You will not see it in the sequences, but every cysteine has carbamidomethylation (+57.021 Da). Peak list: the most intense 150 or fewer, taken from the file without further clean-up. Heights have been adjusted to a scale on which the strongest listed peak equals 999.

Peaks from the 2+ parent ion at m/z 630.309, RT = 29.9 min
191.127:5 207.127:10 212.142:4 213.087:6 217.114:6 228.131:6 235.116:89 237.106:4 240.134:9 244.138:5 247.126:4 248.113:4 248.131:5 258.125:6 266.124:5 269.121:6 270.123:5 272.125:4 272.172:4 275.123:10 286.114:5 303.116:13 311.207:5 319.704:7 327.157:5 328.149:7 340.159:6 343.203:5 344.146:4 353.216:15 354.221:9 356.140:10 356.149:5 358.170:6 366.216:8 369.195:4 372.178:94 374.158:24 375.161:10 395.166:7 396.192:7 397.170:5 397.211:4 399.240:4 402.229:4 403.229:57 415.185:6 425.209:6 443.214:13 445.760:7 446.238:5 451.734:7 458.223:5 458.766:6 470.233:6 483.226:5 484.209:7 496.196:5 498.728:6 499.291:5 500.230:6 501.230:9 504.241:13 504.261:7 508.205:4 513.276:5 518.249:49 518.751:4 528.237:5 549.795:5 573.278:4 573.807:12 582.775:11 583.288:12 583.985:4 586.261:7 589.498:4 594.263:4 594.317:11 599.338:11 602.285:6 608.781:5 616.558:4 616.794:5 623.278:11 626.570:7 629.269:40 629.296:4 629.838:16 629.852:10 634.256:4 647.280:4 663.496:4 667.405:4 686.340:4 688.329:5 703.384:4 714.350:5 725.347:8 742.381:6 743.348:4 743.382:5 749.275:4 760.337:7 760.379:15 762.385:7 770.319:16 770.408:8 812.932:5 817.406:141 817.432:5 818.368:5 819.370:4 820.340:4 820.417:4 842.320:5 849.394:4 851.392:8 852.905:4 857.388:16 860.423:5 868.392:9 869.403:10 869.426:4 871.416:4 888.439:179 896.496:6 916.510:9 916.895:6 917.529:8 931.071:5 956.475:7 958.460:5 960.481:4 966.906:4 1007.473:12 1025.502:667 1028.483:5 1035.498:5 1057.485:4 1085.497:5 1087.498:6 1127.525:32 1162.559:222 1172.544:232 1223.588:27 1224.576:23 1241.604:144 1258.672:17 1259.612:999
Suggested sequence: PHHAGELDVER
Match confidence: near certain
Next best: nothing close
Modifications: none | Formula: C53H82N18O18 | Intensity explained: 68% | Bond coverage: 8 of 10 | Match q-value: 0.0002 | From protein: Probable glycine dehydrogenase (decarboxylating) subunit 1 (gcvPA, B8H4V4) | Species: Caulobacter vibrioides | Neutral mass: 1258.603 Da | Termini: one end was not made by the enzyme
Ions assigned: 1259.61 is precursor | 1025.50 is y9 | 1162.56 is y10 | 888.44 is y8 | 817.41 is y7 | 372.18 is b3 | 235.12 is b2 | 403.23 is y3 | 518.25 is y4 | 857.39 is b8 | 760.38 is y6 | 504.24 is y9-H2O++ | 443.21 is b4 | 207.13 is a2 | 275.12 is internal HH | 501.23 is y4-NH3 | 395.17 is internal HAGE | 500.23 is b5 | 742.38 is y6-H2O | 425.21 is b4-H2O | 1085.50 is b10 | 743.38 is y6-H2O isotope | 266.12 is internal HAG | 573.28 is y10-NH3++ | 743.35 is y6-NH3 | 344.15 is internal DVE | 871.42 is y8-NH3

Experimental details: Taxonomy: Caulobacter vibrioides NA1000. The proteins were cleaved with trypsin. MS instrument: timsTOF Pro.